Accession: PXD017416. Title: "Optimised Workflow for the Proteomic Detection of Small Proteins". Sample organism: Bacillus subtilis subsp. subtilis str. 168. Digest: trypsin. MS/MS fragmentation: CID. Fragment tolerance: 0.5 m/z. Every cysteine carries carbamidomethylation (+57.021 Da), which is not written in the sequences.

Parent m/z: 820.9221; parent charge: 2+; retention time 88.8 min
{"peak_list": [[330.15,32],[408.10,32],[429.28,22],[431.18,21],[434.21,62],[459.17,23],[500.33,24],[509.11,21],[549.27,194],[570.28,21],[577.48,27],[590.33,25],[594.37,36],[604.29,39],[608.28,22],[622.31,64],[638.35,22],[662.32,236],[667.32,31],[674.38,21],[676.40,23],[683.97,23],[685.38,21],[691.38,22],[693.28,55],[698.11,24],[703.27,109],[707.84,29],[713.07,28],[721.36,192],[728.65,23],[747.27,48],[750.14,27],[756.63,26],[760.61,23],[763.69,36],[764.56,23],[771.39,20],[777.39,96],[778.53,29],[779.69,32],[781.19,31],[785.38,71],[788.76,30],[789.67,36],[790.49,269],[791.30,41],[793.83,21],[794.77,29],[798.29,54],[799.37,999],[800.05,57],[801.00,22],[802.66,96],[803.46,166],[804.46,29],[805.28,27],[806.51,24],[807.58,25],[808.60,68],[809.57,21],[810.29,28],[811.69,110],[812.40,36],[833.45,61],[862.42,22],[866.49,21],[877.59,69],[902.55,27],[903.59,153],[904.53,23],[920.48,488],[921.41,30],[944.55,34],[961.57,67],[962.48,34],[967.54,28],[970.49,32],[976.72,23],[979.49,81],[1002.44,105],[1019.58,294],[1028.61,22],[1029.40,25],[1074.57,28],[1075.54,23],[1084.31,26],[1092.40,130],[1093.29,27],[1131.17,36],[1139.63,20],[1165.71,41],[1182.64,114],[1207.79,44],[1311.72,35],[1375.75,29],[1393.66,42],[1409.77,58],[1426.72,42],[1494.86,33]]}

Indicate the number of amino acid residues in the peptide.
Number of residues: 14.

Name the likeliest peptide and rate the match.
1. LTDEYVSK(carb)IDSVTK (90%)

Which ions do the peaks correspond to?
* 431.18 = a4
* 434.21 = y4
* 459.17 = b4
* 549.27 = y5
* 594.37 = a5
* 604.29 = b5-H2O
* 622.31 = b5
* 662.32 = y6
* 693.28 = a6
* 703.27 = b6-H2O
* 721.36 = b6
* 790.49 = b7-H2O
* 791.30 = b7-H2O iso1
* 811.69 = precursor-H2O^2
* 833.45 = y7
* 902.55 = y8-H2O
* 920.48 = y8
* 921.41 = y8 iso1
* 979.49 = b8
* 1002.44 = y9-NH3
* 1019.58 = y9
* 1074.57 = b9-H2O
* 1092.40 = b9
* 1093.29 = b9 iso1
* 1182.64 = y10
* 1311.72 = y11
* 1375.75 = b12-H2O
* 1393.66 = b12
* 1426.72 = y12
* 1494.86 = b13

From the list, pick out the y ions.
y4, y5, y6, y7, y8, y9, y10, y11 and y12.

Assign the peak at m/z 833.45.
m/z 833.45 is identified as y7, representing the last 7 residues (KIDSVTK), charge 1+.

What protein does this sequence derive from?
Ribosome-recycling factor (frr, P81101), residues 163 to 176.